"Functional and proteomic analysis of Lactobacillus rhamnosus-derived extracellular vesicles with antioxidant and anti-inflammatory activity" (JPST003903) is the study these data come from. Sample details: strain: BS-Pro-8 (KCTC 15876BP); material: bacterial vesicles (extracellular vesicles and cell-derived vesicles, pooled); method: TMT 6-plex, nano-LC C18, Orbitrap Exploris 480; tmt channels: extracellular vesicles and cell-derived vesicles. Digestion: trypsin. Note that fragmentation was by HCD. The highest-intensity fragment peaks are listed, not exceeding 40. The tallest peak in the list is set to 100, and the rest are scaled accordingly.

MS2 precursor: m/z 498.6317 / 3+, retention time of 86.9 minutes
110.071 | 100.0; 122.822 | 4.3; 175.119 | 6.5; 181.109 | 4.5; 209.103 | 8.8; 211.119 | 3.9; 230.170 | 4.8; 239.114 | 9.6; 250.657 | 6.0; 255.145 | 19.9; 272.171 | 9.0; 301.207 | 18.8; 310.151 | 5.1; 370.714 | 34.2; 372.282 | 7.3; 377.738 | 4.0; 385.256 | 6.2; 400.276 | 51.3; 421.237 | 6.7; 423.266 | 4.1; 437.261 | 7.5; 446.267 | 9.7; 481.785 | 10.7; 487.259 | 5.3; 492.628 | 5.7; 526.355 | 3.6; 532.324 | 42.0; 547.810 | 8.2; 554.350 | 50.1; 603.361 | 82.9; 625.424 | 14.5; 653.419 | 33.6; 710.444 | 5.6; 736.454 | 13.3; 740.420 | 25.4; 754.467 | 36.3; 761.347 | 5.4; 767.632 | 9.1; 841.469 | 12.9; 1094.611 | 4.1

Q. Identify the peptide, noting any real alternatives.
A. [TMT6plex]-AVPGVTHAFLPR [almost certain]

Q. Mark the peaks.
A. 110.07: imm H, 175.12: y1, 181.11: int HA-CO, 209.10: int HA, 211.12: int TH-CO, 230.17: tag ion, 239.11: int TH, 255.15: y2-NH3, 272.17: y2, 301.21: b1, 310.15: int THA, 370.71: y6^2, 372.28: a2, 385.26: y3, 400.28: b2, 421.24: y7^2, 437.26: b7-H2O^2, 446.27: b7^2, 481.79: b8^2, 492.63: parent-H2O^3, 526.36: a4, 532.32: y4, 547.81: y10^2, 554.35: b4, 603.36: y5, 625.42: a5, 653.42: b5, 736.45: b6-H2O, 740.42: y6, 754.47: b6, 841.47: y7, 1094.61: y10

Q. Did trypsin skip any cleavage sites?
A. No.

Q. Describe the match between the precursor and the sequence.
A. The theoretical m/z is 498.6312, which gives an error of +1.0 ppm.

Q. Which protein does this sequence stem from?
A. Ribonuclease M5 (rnmV, A0A7Y7UIP4), residues 73 to 84.